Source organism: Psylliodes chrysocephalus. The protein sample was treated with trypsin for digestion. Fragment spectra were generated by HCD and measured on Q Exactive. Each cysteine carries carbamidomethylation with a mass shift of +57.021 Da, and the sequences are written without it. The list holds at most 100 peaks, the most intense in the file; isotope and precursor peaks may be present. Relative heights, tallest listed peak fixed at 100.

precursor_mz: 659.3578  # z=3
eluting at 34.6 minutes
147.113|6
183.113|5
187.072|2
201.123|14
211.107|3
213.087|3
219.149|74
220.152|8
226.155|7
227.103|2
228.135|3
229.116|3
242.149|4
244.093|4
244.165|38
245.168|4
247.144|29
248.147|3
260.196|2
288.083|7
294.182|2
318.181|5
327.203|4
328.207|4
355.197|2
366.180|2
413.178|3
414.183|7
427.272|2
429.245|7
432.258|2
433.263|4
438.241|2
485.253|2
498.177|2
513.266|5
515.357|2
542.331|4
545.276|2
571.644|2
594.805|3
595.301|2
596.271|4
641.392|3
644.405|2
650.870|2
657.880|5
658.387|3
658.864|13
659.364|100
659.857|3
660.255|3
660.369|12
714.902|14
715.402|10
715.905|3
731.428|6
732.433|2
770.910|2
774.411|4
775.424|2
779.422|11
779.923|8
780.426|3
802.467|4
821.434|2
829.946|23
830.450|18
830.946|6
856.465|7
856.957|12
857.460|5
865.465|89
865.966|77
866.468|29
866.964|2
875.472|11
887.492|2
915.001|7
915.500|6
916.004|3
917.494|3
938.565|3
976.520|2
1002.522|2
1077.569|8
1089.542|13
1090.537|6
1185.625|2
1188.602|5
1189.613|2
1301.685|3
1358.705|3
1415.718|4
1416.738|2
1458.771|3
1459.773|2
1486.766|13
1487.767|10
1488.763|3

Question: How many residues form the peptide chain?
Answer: A total of 18 residues.

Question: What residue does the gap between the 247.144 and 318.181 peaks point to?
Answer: The spacing of 71.037 matches alanine (A), whose residue mass is 71.037.

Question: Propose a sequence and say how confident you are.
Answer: FVATENGYRPTVVIGQPK [secure]

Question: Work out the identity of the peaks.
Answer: 865.465 y16++, 865.966 y16++ M+1, 219.149 a2+, 244.165 y2+, 866.468 y16++ M+2, 247.144 b2+, 829.946 y15++, 830.450 y15++ M+1, 201.123 int. TV, 714.902 y13++, 856.957 y16-NH3++, 779.422 y14++, 715.402 y13++ M+1, 779.923 y14++ M+1, 220.152 a2+ M+1, 915.001 y17++, 226.155 y2-H2O+, 856.465 y16-H2O++, 429.245 y4+, 915.500 y17++ M+1, 147.113 y1+, 830.946 y15++ M+2, 857.460 y16-NH3++ M+1, 183.113 int. TV-H2O, 318.181 b3+, 245.168 y2+ M+1, 542.331 y5+, 774.411 b14++, 244.093 int. EN, 248.147 b2+ M+1, 780.426 y14++ M+2, 916.004 y17++ M+2, 641.392 y6+, 715.905 y13++ M+2, 938.565 y9+, 770.910 y14-NH3++, 355.197 y3-NH3+, 866.964 y16++ M+3, 821.434 y15-NH3++